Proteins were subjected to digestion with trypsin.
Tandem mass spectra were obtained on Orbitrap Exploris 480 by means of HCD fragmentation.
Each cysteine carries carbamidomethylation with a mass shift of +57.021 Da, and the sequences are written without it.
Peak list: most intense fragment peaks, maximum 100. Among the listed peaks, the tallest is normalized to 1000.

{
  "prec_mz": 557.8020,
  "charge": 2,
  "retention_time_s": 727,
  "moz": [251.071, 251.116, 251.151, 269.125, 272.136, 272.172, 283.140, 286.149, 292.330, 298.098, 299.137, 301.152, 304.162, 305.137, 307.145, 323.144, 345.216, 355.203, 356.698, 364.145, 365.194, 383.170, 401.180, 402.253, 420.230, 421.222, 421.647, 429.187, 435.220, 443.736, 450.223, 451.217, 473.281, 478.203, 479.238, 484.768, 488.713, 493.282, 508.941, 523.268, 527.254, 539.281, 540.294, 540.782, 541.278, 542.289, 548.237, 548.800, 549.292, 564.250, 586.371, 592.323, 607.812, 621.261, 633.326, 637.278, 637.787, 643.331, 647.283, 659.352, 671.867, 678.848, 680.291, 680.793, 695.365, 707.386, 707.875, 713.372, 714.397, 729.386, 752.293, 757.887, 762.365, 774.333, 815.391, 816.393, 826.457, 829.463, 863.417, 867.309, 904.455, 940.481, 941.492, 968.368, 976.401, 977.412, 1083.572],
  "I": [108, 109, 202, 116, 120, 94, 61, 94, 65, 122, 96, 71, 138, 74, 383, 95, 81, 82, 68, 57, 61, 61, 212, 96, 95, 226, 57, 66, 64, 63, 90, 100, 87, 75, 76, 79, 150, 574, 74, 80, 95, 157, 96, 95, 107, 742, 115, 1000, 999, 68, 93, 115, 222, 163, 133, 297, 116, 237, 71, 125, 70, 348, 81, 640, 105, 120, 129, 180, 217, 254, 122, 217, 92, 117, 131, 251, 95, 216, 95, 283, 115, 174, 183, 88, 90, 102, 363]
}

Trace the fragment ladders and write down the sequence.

Precursor m/z 557.8020 at 2+ works out to 1113.589 Da neutral mass.

y series, read from the C-terminus, beginning at water plus a proton (19.018):
y 402.253: +383.235 = residues left unassigned
y 473.281: +71.028 = A
y 586.371: +113.090 = L/I
y 829.463: +243.092 = possibly D + Q, or E + N, or G + W
From the last y ion to the whole peptide (MH+): 285.13 = possibly E + R, or V + W

In the b series, reading runs from the N-terminus and begins at a proton (1.007):
b2 286.149: +285.142 = possibly E + R, or V + W
b3 401.180: +115.031 = D
b 713.372: +312.192 = perhaps R + R
b 826.457: +113.085 = L/I
b 940.481: +114.024 = N
Final b -> MH+ less water: 156.11 = R

Joining the ladders at b 401.180 and y 586.371: 128.05 = Q

Sequence with mass gaps: [gap 285.142]DQLALNR. Each L may be isoleucine.

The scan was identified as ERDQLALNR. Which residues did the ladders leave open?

285.142: ER, 285.144 by calculation
The peptide's calculated mass is 1113.589 Da.

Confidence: very strong
What each peak is:
  269.125 b2-NH3
  272.136 y2-NH3
  286.149 b2
  383.170 b3-H2O
  401.180 b3
  402.253 y3
  473.281 y4
  484.768 y8-NH3++
  493.282 y8++
  548.800 parent-H2O++
  549.292 parent-NH3++
  586.371 y5
  695.365 b6-H2O
  713.372 b6
  826.457 b7
  829.463 y7
  940.481 b8
  941.492 b8 isotope